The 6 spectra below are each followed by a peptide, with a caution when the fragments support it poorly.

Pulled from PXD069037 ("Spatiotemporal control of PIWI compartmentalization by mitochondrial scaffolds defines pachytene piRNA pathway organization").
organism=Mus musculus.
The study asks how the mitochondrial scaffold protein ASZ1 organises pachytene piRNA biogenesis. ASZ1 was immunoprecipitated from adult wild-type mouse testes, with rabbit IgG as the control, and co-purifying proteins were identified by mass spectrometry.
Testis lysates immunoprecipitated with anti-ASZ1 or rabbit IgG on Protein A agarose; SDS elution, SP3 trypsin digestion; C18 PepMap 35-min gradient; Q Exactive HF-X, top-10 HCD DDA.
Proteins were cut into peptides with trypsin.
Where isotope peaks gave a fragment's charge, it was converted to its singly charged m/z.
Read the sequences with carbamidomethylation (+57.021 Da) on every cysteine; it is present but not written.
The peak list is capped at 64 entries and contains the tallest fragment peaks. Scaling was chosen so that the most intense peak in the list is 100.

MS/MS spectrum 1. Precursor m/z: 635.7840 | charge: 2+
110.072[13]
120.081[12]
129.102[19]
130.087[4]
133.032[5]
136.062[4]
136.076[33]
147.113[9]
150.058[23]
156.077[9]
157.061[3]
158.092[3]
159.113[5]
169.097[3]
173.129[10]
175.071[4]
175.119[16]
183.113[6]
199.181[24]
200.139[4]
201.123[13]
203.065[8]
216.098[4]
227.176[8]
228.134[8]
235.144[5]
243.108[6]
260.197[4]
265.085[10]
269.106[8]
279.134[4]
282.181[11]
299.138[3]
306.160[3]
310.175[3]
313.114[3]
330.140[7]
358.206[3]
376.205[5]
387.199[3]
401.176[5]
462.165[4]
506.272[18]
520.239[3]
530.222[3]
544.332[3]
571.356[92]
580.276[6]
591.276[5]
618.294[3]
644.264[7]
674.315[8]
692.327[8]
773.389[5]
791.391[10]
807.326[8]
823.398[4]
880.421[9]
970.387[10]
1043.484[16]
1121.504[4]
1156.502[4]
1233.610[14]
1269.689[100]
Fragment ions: 150.058 (y1 +M) | 265.085 (y2 +D) | 520.239 (b4) | 591.276 (b5 +A) | 692.327 (b6 +T) | 791.391 (b7 +V) | 1121.504 (b10 +QSD) | 462.165 (y4-H2O) | 387.199 (b3-H2O) | 674.315 (b6-H2O) | 773.389 (b7-H2O) | 120.081 (imm(F))
Proposed sequence: KFEDATVQSDM
Probability: 90%
Precursor error: -1.0 ppm
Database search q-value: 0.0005
Neutral mass: 1269.553 Da
Order not fixed by the main ion series: K1-D4, Q8-S9

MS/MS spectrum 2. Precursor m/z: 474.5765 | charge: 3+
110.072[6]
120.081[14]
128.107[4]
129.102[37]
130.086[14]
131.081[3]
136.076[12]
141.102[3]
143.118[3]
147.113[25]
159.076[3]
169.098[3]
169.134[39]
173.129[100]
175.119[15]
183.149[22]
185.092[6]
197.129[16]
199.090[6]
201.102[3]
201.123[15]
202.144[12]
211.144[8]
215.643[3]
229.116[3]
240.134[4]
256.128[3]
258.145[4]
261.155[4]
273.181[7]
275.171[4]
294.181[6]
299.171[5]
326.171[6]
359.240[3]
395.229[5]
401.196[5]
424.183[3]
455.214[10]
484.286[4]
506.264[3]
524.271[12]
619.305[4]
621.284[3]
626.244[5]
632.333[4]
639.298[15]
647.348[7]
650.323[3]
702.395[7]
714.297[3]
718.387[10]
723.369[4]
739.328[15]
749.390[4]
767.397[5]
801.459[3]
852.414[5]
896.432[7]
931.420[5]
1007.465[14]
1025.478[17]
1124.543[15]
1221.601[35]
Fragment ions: 147.113 (y1 +K) | 294.181 (y2 +F) | 395.229 (y3 +T) | 524.271 (y4 +E) | 639.298 (y5 +N(deam)) | 767.397 (y6 +K) | 896.432 (y7 +E) | 1025.478 (y8 +E) | 1124.543 (y9 +V) | 1221.601 (y10 +P) | 201.123 (b2 +SL) | 129.102 (y1-H2O) | 130.086 (y1-NH3) | 506.264 (y4-H2O) | 621.284 (y5-H2O) | 749.390 (y6-H2O) | 1007.465 (y8-H2O) | 173.129 (a2) | 169.134 (int. PV-CO) | 183.149 (int. LP-CO) | 197.129 (int. PV) | 211.144 (int. LP) | 229.116 (int. VE) | 240.134 (int. EK-H2O) | 258.145 (int. EK) | 326.171 (int. PVE) | 455.214 (int. PVEE) | 120.081 (imm(F))
Proposed sequence: SLPVEEKN(deam)ETFK
Probability: 99%
Precursor error: -0.6 ppm
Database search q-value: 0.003
Source protein: Ankyrin repeat, SAM and basic leucine zipper domain-containing protein 1 (Asz1, Q8VD46)
Neutral mass: 1420.708 Da
Order not fixed by the main ion series: S1-L2

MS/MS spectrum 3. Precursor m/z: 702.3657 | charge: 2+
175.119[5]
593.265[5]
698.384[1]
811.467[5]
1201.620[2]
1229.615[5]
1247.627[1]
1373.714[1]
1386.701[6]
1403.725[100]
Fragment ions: 175.119 (y1 +R) | 698.384 (y6) | 811.467 (y7 +L) | 593.265 (b5) | 1229.615 (b11) | 1201.620 (a11) | 1403.725 (parent)
Proposed sequence: VNNKDLPSPIER and a sodium ion in place of a proton (+21.982 Da), position not fixed by the fragments
Probability: 40%
Neutral mass: 1402.717 Da

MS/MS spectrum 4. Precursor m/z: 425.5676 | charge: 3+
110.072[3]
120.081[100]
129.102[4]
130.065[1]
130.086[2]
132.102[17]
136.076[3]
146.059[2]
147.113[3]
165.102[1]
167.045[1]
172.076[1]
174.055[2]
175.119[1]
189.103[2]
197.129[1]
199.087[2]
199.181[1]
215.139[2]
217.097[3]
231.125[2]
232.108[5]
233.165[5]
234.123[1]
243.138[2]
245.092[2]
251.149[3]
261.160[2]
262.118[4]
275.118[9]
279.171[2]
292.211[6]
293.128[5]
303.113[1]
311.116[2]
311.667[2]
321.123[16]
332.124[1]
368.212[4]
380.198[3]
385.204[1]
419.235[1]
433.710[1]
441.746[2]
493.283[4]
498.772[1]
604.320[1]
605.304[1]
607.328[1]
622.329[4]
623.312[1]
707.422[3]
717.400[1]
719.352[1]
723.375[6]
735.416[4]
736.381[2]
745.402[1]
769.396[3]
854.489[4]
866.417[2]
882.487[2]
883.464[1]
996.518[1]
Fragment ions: 132.102 (y1 +L) | 279.171 (y2 +F) | 380.198 (b3 +NKH) | 493.283 (b4 +L) | 622.329 (b5 +E) | 311.667 (b5 2+) | 735.416 (b6 +I) | 368.212 (b6 2+) | 882.487 (b7 +F) | 441.746 (b7 2+) | 996.518 (b8 +N) | 498.772 (b8 2+) | 261.160 (y2-H2O) | 604.320 (b5-H2O) | 605.304 (b5-NH3) | 717.400 (b6-H2O) | 707.422 (a6) | 854.489 (a7) | 234.123 (int. FN-CO) | 251.149 (int. HL) | 262.118 (int. FN) | 110.072 (imm(H)) | 120.081 (imm(F))
Proposed sequence: NKHLEIFNFL
Probability: 99%
Precursor error: -0.7 ppm
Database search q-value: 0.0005
Source protein: Ankyrin repeat, SAM and basic leucine zipper domain-containing protein 1 (Asz1, Q8VD46)
Neutral mass: 1273.681 Da
Order not fixed by the main ion series: N1-H3

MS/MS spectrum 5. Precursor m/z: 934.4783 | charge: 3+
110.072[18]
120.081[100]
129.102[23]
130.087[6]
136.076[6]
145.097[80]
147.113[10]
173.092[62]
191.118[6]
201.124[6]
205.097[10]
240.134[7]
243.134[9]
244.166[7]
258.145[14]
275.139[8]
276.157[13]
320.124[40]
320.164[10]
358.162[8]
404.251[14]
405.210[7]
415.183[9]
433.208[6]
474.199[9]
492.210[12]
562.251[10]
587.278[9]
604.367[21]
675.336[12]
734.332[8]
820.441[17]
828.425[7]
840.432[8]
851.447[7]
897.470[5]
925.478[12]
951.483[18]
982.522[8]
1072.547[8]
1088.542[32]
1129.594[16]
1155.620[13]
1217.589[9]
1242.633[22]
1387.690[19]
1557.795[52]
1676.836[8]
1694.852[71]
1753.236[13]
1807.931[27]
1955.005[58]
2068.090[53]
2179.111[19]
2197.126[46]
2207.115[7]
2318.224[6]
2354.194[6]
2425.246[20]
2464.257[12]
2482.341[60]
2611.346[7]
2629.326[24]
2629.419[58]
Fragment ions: 147.113 (y1 +K) | 276.157 (y2 +E) | 404.251 (y3 +K) | 604.367 (y5 +SL) | 820.441 (y7 +TD) | 951.483 (y8 +M) | 1088.542 (y9 +H) | 1217.589 (y10 +E) | 1387.690 (y12 +GL) | 1557.795 (y14 +GL) | 1694.852 (y15 +H) | 1807.931 (y16 +L) | 1955.005 (y17 +F) | 2068.090 (y18 +I) | 2197.126 (y19 +E) | 1155.620 (y20 2+ +L) | 2425.246 (y21 +D) | 2629.326 (y23 +FG) | 173.092 (b2 +TA) | 320.164 (b3 +F) | 492.210 (b5 +GD) | 734.332 (b7 +LE) | 129.102 (y1-H2O) | 130.087 (y1-NH3) | 258.145 (y2-H2O) | 1676.836 (y15-H2O) | 2179.111 (y19-H2O) | 2464.257 (y22-H2O) | 2611.346 (y23-H2O) | 474.199 (b5-H2O) | 587.278 (b6-H2O) | 145.097 (a2) | 201.124 (int. SL) | 205.097 (int. FG) | 243.134 (int. LE) | 320.124 (int. FGD) | 358.162 (int. DLE) | 415.183 (int. GDLE) | 433.208 (int. FGDL) | 110.072 (imm(H)) | 120.081 (imm(F))
Proposed sequence: TAFGDLEIFLHGLGLEHMTDSLKEK
Probability: 99%
Precursor error: +0.9 ppm
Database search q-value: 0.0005
Source protein: Ankyrin repeat, SAM and basic leucine zipper domain-containing protein 1 (Asz1, Q8VD46)
Neutral mass: 2800.413 Da
Order not fixed by the main ion series: T1-A2, G12-L13, G14-L15, T19-D20, S21-L22

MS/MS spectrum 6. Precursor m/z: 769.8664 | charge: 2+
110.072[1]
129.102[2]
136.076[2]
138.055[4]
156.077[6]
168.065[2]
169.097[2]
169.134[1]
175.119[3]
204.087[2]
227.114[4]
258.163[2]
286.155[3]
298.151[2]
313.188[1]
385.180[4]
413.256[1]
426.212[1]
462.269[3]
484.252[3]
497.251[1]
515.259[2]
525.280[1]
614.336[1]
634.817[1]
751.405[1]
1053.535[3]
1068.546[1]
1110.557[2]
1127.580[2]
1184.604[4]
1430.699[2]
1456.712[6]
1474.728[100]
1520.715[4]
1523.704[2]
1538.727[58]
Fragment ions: 175.119 (y1 +R) | 462.269 (y4 +LSS) | 1127.580 (y10) | 1053.535 (y9-NH3) | 1110.557 (y10-NH3) | 1538.727 (parent) | 136.076 (imm(Y))
Proposed sequence: YTM(ox)GPPREELSSR
Probability: 80%
Neutral mass: 1537.718 Da